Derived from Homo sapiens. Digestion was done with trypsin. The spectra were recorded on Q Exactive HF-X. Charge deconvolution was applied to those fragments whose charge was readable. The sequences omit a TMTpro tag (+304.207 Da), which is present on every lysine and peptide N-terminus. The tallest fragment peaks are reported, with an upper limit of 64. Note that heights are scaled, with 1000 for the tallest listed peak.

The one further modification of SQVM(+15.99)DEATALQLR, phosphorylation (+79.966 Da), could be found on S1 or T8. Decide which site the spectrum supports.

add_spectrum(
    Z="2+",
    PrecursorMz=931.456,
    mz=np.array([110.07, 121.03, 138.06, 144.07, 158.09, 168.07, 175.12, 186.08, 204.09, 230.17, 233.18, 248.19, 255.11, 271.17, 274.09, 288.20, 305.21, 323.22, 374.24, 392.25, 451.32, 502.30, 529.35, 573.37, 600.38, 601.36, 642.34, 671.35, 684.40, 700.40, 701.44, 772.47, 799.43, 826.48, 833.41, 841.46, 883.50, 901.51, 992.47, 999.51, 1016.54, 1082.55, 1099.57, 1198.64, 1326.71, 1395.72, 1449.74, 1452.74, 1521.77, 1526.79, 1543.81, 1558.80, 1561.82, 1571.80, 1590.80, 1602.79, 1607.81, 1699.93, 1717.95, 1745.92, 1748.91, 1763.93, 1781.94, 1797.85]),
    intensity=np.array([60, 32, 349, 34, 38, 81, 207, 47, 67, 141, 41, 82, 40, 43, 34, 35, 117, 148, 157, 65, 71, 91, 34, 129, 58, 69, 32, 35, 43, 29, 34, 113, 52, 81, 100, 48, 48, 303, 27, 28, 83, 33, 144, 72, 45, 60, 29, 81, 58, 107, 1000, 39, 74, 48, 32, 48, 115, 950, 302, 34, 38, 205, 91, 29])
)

The modification sits at S1, so the peptide is S(+79.97)QVM(+15.99)DEATALQLR. Agreement with y7 at 772.47, y8 at 901.51 and y9 at 1016.54 is found for S1 but not for T8.

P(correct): 99%
Peak labels:
175.12  y1
288.20  y2
529.35  y4
600.38  y5
701.44  y6
772.47  y7
901.51  y8
1016.54  y9
158.09  y1-NH3
271.17  y2-NH3
684.40  y6-NH3
883.50  y8-H2O
999.51  y9-NH3
1099.57  y10-CH4SO
1198.64  y11-CH4SO
1326.71  y12-CH4SO
502.30  b2-H3PO4
601.36  b3-H3PO4
992.47  b6-H3PO4
671.35  a3
305.21  tag ion